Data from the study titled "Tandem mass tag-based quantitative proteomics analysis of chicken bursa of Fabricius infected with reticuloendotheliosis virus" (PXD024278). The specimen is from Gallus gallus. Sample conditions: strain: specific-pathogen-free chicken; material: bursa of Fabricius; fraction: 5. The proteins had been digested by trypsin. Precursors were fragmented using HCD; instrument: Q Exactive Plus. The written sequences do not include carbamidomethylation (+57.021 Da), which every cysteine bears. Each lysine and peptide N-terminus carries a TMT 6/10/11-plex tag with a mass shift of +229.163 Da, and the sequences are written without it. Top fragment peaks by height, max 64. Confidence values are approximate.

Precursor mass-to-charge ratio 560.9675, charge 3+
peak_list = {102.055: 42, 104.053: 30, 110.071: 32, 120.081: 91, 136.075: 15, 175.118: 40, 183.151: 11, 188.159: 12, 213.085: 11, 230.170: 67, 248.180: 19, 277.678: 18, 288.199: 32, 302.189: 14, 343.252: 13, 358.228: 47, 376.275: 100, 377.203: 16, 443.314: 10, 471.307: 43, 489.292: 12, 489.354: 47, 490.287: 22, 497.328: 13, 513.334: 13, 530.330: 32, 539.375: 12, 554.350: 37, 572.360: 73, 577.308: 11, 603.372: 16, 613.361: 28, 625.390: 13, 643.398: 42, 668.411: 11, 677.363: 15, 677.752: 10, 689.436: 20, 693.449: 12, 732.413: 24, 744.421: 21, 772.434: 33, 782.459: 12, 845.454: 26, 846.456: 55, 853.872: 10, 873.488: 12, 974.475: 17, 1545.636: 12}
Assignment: GAITAETMM(ox)EILR [good, 95%]
Modifications: oxidation on M9
Precursor error: +1.0 ppm
Share of listed intensity explained: 47%
From protein: Secernin 3 (SCRN3, A0A8V0ZRJ5)
Protein positions: 255-267
Organism: Gallus gallus
Measured neutral mass: 1679.881 Da
Peak identities:
- immonium E, 102.06
- immonium M, 104.05
- y1, 175.12
- tag ion, 230.17
- y2, 288.20
- b2, 358.23
- a3, 443.31
- b3, 471.31
- y4, 530.33
- b4-H2O, 554.35
- b4, 572.36
- y5-CH4SO, 613.36
- b5-H2O, 625.39
- b5, 643.40
- y5, 677.36
- b6, 772.43
- y7-CH4SO, 845.45
- b7, 873.49